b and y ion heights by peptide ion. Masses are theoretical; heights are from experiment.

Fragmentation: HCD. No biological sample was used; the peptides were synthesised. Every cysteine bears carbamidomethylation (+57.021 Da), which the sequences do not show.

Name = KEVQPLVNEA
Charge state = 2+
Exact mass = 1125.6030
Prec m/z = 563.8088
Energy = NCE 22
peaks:
219.098,130 y2;
258.145,20 b2;
291.666,20 b5^2;
333.140,460 y3;
348.208,70 b6^2;
357.213,110 b3;
397.742,100 b7^2;
432.209,100 y4;
454.764,120 b8^2;
485.272,639 b4;
519.285,769 b9^2;
545.293,20 y5;
582.325,30 b5;
642.346,669 y6;
695.409,330 b6;
770.404,80 y7;
794.477,999 b7;
908.520,450 b8;
1037.563,50 b9

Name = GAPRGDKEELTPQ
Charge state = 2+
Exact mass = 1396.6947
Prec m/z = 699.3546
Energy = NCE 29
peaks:
147.076,70 y1;
244.129,999 y2;
345.177,90 y3;
470.728,10 b9^2;
527.270,20 b10^2;
554.268,30 b6;
577.794,80 b11^2;
626.320,40 b12^2;
635.325,20 y11^2;
682.363,10 b7;
811.406,20 b8;
940.448,30 b9;
1053.532,60 b10;
1154.580,280 b11

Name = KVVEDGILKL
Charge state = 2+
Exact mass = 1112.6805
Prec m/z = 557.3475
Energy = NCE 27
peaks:
132.102,54 y1;
228.171,143 b2;
260.197,464 y2;
327.239,89 b3;
373.281,143 y3;
456.282,54 b4;
491.800,54 b9^2;
543.386,161 y5;
571.309,143 b5;
628.330,71 b6;
658.413,107 y6;
741.414,464 b7;
787.456,214 y7;
854.498,999 b8;
886.524,838 y8;
982.593,54 b9;
985.593,410 y9

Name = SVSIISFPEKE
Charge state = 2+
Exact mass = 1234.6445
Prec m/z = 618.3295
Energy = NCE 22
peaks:
148.060,150 y1;
187.108,619 b2;
274.140,230 b3;
276.155,130 y2;
387.224,280 b4;
405.198,20 y3;
425.221,50 y7^2;
481.763,20 y8^2;
500.308,210 b5;
502.251,529 y4;
525.279,210 y9^2;
544.803,20 b10^2;
587.340,80 b6;
649.319,300 y5;
734.408,50 b7;
736.351,719 y6;
849.435,759 y7;
960.504,30 b9;
962.519,180 y8;
1049.551,999 y9;
1088.599,20 b10

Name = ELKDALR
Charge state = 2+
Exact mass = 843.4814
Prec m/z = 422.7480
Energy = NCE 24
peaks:
175.119,214 y1;
243.134,71 b2;
288.203,107 y2;
301.685,571 y5^2;
358.227,392 y6^2;
359.240,392 y3;
474.267,999 y4;
602.362,678 y5

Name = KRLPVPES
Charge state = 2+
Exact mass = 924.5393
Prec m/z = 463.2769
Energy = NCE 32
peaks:
106.050,70 y1;
235.092,60 y2;
248.174,50 b4^2;
285.203,40 b2;
297.708,90 b5^2;
332.145,699 y3;
346.234,200 b6^2;
398.287,50 b3;
410.756,180 b7^2;
495.340,60 b4;
594.409,999 b5;
820.504,70 b7

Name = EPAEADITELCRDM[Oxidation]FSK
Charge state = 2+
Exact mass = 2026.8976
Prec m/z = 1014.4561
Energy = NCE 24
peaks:
147.113,42 y1;
381.213,83 y3;
498.219,83 b5;
528.249,333 y4;
613.246,333 b6;
643.276,83 y5;
708.336,250 y11^2;
726.330,83 b7;
750.835,42 b13^2;
801.369,250 y13^2;
865.890,125 y14^2;
901.408,624 y15^2;
941.403,125 b16^2;
949.935,999 y16^2;
959.407,125 y7;
1072.491,125 y8;
1201.534,83 y9;
1302.582,333 y10

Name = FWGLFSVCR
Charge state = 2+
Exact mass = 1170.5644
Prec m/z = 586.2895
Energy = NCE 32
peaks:
175.119,60 y1;
334.155,180 b2;
335.150,60 y2;
391.176,190 b3;
434.218,40 y3;
521.250,180 y4;
668.318,400 y5;
781.403,110 y6;
838.424,999 y7;
1024.503,60 y8

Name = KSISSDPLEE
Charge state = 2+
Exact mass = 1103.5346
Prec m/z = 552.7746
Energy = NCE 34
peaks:
148.060,999 y1;
216.134,25 b2;
277.103,152 y2;
309.658,25 b6^2;
329.218,76 b3;
358.185,240 b7^2;
390.187,13 y3;
416.250,51 b4;
479.248,25 b9^2;
487.240,101 y4;
503.282,51 b5;
618.309,670 b6;
715.362,228 b7;
828.446,493 b8;
957.489,126 b9

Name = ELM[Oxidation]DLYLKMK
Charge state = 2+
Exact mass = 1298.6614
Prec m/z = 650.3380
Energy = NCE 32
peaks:
147.113,699 y1;
243.134,260 b2;
278.153,649 y2;
406.248,599 y3;
505.196,90 b4;
519.332,569 y4;
529.275,410 y8^2;
585.817,270 y9^2;
682.396,999 y5;
781.344,90 b6;
795.480,410 y6;
894.428,90 b7;
910.507,679 y7;
1057.542,420 y8

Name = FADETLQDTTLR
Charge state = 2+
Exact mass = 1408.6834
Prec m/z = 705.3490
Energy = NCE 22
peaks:
175.119,120 y1;
219.113,450 b2;
288.203,90 y2;
334.140,370 b3;
389.251,200 y3;
463.182,290 b4;
474.261,20 y8^2;
490.298,190 y4;
564.230,250 b5;
596.296,270 y10^2;
605.325,549 y5;
631.815,110 y11^2;
677.314,230 b6;
733.384,999 y6;
805.373,140 b7;
846.468,769 y7;
920.400,100 b8;
947.516,729 y8;
1021.447,30 b9;
1076.558,270 y9;
1191.585,719 y10;
1262.622,80 y11